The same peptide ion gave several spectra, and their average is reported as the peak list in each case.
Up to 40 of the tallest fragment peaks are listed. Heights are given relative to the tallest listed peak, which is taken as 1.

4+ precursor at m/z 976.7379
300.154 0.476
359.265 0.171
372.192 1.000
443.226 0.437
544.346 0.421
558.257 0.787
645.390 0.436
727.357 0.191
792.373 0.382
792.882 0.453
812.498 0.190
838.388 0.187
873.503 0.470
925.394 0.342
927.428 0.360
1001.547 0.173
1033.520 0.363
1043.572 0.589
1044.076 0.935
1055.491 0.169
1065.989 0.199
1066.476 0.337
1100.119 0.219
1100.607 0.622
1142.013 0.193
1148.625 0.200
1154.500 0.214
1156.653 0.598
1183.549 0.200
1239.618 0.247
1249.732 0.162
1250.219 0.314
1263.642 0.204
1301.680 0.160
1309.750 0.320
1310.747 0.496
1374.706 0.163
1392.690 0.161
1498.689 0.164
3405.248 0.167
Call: Q(pyro)FLADVPAHTSFTNAQLLEIMMAQDFQDLTGQVIK
Reliability: 90%
Interpreted peaks: int LAD at 300.154, y3+ at 359.265, b3+ at 372.192, b4+ at 443.226, y5+ at 544.346, b5+ at 558.257, y6+ at 645.390, b15++ at 792.373, b15++ 13C at 792.882, y8+ at 873.503, y9+ at 1001.547, y10+ at 1148.625, y11+ at 1263.642, y12-NH3+ at 1374.706

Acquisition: The analysed material came from Escherichia coli. Fragmentation was done with HCD.